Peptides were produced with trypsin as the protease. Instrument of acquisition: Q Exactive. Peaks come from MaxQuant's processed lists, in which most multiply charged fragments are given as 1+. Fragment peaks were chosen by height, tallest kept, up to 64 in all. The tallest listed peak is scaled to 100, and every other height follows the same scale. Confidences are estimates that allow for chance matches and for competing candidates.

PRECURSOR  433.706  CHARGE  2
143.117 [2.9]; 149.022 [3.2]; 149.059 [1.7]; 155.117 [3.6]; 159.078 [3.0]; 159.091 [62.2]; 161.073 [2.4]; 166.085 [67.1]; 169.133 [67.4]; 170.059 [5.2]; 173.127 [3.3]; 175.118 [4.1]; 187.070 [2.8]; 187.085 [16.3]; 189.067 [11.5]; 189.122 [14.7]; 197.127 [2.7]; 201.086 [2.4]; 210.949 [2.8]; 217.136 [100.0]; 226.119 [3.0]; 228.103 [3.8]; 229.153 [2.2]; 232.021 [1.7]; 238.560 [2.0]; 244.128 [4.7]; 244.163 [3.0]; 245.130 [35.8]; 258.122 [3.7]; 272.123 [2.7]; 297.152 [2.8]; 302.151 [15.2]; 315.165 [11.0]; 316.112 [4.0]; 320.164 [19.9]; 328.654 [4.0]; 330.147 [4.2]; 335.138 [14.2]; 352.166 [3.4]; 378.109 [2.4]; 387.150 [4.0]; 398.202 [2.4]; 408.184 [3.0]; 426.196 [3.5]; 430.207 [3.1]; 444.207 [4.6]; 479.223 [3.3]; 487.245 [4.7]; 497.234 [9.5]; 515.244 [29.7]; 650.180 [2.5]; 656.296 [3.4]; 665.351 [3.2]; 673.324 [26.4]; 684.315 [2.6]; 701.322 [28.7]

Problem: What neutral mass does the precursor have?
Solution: Applying (m/z − 1.00728) × 2 yields 865.397 Da.

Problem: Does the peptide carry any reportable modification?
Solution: Negative.

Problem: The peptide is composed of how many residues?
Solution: Residue count: 7.

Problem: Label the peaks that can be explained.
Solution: 166.085 = y1+ | 352.166 = y2+ | 244.128 = b2+ | 315.165 = b3+ | 444.207 = b4+ | 515.244 = b5+ | 258.122 = b5++ | 701.322 = b6+ | 226.119 = b2-H2O+ | 297.152 = b3-H2O+ | 426.196 = b4-H2O+ | 497.234 = b5-H2O+ | 673.324 = a6+ | 272.123 = int. AEA | 316.112 = int. DAE | 387.150 = int. DAEA | 159.091 = W immonium

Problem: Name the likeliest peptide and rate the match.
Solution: KDAEAWF
Chance of being right: 95%